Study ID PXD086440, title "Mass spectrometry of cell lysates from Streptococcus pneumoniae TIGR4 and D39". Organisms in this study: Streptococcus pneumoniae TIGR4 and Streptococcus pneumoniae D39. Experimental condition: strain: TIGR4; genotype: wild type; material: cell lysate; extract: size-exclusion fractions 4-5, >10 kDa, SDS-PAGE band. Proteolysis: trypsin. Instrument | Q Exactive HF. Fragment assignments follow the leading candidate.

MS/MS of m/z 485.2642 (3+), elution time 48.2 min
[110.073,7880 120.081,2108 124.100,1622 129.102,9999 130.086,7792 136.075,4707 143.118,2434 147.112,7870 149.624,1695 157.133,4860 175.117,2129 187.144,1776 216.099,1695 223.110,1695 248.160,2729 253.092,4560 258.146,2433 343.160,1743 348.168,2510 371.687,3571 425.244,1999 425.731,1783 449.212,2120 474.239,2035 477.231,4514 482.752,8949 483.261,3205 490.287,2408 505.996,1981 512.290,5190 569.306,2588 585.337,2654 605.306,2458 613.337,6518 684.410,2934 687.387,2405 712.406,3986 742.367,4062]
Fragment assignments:
147.112: y1 +K
490.287: y4 +LTE
605.306: y5 +D
742.367: y6 +H
371.687: y6++
512.290: b5
613.337: b6 +T
712.406: b7 +V
482.752: b9++ +HD
129.102: y1-H2O
130.086: y1-NH3
258.146: y2-H2O
474.239: b9-NH3++
684.410: a7
216.099: internal NT
253.092: internal HD
110.073: Imm-H
Suggested sequence: RAGINTVHDLTEK - 99%
PTMs: none
Mass error: +1.6 ppm
Bonds covered: 6 of 12
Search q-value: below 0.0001
Observed mass: 1452.771 Da
Order not shown by the fragments: R1-N5, L10-E12